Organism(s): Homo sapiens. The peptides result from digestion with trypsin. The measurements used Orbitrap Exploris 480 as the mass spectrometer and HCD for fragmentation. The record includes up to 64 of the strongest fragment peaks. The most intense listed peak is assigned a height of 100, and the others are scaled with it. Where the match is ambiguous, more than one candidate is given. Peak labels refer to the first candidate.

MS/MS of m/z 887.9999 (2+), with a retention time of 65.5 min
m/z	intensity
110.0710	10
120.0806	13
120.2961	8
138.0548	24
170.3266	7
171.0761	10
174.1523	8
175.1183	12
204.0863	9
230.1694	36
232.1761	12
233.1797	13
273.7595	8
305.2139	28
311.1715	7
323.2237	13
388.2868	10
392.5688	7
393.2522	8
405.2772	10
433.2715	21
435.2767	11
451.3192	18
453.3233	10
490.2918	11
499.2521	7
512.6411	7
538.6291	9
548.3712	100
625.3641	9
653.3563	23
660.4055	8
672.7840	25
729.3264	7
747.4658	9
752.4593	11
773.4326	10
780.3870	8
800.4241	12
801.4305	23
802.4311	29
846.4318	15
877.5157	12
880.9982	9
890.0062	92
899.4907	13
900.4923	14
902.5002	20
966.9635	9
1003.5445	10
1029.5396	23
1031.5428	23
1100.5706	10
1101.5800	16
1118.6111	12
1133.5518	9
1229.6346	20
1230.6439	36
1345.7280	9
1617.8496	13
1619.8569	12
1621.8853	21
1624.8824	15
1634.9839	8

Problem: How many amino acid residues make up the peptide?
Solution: 10 residues in total.

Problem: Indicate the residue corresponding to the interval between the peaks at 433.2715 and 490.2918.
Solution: The spacing of 57.0203 matches glycine (G), whose residue mass is 57.0215.

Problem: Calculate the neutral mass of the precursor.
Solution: The value is 1773.985 Da, the product of (m/z − 1.00728) and 2.

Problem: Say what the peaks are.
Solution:
| m/z | ion |
|---|---|
| 451.3192 | y1 +K(+304.21) |
| 548.3712 | y2 +P |
| 747.4658 | y4 +AQ |
| 433.2715 | b1 +(+304.21)-Q |
| 490.2918 | b2 +G |
| 653.3563 | b3 +Y |
| 800.4241 | b4 +F |
| 899.4907 | b5 +V |
| 405.2772 | a1 |
| 625.3641 | a3 |
| 120.0806 | immonium F |
| 305.2139 | tag ion |
| 900.4923 | b5 isotope |

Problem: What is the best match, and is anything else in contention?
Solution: (+304.21)-QGYFVEAQPK(+304.21) (prob. 0.99)